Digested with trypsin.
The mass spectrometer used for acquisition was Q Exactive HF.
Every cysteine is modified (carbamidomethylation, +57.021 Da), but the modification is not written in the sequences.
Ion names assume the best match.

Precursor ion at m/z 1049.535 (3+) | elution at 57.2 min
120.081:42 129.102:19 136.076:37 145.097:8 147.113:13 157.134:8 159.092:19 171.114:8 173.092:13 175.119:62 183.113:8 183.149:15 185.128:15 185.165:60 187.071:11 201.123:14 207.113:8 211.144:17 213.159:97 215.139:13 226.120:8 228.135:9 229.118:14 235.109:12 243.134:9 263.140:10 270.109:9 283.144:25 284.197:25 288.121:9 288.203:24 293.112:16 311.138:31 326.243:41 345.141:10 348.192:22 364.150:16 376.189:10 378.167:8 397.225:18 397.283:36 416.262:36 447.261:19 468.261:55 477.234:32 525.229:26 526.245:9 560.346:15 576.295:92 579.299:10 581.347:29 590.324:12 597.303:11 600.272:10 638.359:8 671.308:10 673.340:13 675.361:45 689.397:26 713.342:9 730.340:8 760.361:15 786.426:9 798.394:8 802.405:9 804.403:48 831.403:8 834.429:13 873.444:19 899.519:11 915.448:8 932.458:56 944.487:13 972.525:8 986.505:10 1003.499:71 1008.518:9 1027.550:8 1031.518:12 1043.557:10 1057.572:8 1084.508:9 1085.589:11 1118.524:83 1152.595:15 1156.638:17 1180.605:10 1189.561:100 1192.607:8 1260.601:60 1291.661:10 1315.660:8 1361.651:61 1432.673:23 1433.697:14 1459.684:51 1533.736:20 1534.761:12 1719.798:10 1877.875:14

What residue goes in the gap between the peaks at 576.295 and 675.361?
The gap amounts to 99.066; the matching residue is valine (V) at residue mass 99.068.

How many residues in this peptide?
The peptide is 30 residues long.

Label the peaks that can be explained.
175.119 y(1) | 288.203 y(2) | 416.262 y(4) | 576.295 y(5) | 675.361 y(6) | 804.403 y(7) | 932.458 y(8) | 1003.499 y(9) | 1118.524 y(10) | 1189.561 y(11) | 1260.601 y(12) | 1361.651 y(13) | 1432.673 y(14) | 1533.736 y(15) | 1719.798 y(17) | 1877.875 y(19) | 213.159 b(2) | 326.243 b(3) | 397.283 b(4) | 560.346 b(5) | 899.519 b(8) | 1156.638 b(10) | 185.165 a(2) | 145.097 TA-CO internal | 157.134 IA-CO internal | 171.114 IG internal | 173.092 TA internal | 183.149 PI-CO internal | 185.128 IA internal | 187.071 GE internal | 201.123 EV-CO internal | 207.113 AY-CO internal | 211.144 PI internal | 229.118 EV internal | 235.109 AY internal | 270.109 TGE-H2O internal | 284.197 VIA internal | 288.121 TGE internal | 293.112 YE internal | 345.141 GTGE internal | 348.192 IAY internal | 364.150 AYE internal | 397.225 PIW internal | 447.261 VIAY internal | 468.261 PIWA internal | 477.234 IAYE internal | 581.347 PIWAI internal | 136.076 Imm-Y | 159.092 Imm-W

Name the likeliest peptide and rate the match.
IVIAYEPIWAIGTGETATAADAQEVCGAIR (confidence 99%)